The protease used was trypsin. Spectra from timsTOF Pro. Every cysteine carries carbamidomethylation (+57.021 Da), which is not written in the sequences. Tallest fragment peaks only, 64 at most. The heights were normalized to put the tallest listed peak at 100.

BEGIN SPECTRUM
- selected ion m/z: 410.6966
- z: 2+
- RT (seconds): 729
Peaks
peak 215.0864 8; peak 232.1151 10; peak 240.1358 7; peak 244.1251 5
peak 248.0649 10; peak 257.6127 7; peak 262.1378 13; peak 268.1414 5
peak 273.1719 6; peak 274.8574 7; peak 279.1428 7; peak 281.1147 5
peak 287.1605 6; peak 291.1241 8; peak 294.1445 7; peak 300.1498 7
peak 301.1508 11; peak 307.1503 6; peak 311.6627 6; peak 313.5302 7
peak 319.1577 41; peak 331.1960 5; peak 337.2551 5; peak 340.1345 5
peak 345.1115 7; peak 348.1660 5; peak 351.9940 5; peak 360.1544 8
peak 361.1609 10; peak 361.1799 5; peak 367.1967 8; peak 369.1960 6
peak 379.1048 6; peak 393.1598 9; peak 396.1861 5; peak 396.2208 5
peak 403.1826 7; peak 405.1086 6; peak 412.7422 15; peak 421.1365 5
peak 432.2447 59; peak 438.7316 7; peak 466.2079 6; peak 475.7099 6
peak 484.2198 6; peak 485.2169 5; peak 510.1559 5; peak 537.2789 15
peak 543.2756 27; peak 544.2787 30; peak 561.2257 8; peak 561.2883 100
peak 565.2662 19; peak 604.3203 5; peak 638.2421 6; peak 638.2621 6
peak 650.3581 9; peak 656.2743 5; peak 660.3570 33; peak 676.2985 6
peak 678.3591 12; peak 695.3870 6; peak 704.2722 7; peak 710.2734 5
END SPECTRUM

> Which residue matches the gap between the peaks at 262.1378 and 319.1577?
The two peaks differ by 57.0199; this matches glycine (G), residue mass 57.0215.

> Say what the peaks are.
- y5, 561.29
- y4, 432.24
- y3, 319.16
- y6, 660.36
- y5-H2O, 543.28
- y2, 262.14
- y3-H2O, 301.15
- a2, 232.12
- b4-H2O, 484.22
- y2-H2O, 244.13
- b6-H2O, 656.27

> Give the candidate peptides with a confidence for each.
  CVELGDK [99%]